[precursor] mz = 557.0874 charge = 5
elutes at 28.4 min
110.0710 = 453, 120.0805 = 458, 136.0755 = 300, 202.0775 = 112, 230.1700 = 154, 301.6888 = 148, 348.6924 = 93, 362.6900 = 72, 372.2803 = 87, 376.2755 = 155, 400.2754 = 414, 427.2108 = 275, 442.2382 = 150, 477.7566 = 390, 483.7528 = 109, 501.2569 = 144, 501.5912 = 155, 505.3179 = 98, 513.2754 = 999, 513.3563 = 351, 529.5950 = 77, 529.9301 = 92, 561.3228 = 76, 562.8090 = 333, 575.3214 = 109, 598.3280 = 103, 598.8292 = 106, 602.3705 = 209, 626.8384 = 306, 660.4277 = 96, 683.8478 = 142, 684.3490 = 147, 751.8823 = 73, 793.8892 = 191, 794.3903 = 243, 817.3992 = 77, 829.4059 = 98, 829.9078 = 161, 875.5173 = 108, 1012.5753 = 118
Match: no reliable match
Measured neutral mass: 2780.401 Da

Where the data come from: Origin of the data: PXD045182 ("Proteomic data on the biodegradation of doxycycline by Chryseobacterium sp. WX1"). Sample origin: Chryseobacterium sp. P567. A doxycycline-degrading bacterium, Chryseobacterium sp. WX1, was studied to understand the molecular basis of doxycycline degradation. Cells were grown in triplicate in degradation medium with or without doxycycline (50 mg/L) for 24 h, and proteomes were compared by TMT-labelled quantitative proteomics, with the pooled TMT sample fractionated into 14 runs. Sample conditions: strain: WX1; material: cells; time: 24 h; medium: doxycycline degradation medium. The peptides come from proteins digested with trypsin. Mass spectrometer Orbitrap Exploris 480, fragmentation HCD.